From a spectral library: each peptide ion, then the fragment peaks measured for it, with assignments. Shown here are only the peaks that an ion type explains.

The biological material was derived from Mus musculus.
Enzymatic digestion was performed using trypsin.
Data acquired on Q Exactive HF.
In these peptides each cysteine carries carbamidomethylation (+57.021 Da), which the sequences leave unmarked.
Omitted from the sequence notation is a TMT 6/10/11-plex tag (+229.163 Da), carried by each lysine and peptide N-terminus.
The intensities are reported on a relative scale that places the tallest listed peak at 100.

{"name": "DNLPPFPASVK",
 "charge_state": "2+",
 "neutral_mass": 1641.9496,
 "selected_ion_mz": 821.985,
 "peaks": [[120.0812, 20, "Imm-F"], [169.0976, 5, "int. PA"], [195.1131, 4, "int. PP"], [217.1336, 8, "int. PF-CO"], [230.1705, 64, "cleaved tag"], [245.1286, 7, "int. PF"], [256.1293, 6, "int. PAS"], [342.1817, 14, "int. PPF"], [345.1972, 37, "b1"], [376.2761, 40, "y1"], [431.2462, 33, "a2"], [439.2341, 4, "int. PPFP"], [442.2144, 4, "b2-NH3"], [459.2407, 100, "b2"], [475.3451, 10, "y2"], [510.2719, 5, "int. PPFPA"], [536.3234, 10, "y8^2"], [544.3300, 64, "a3"], [554.3168, 4, "b3-H2O"], [562.3773, 24, "y3"], [572.3251, 44, "b3"], [597.3035, 5, "int. PPFPAS"], [633.4146, 7, "y4"], [669.3826, 14, "b4"], [730.4677, 70, "y5"], [877.5384, 10, "y6"], [885.5015, 4, "a6"], [913.5051, 7, "b6"], [914.5096, 7, "b6 M+1"], [974.5904, 18, "y7"], [1071.6420, 31, "y8"]]}
Match confidence: 99%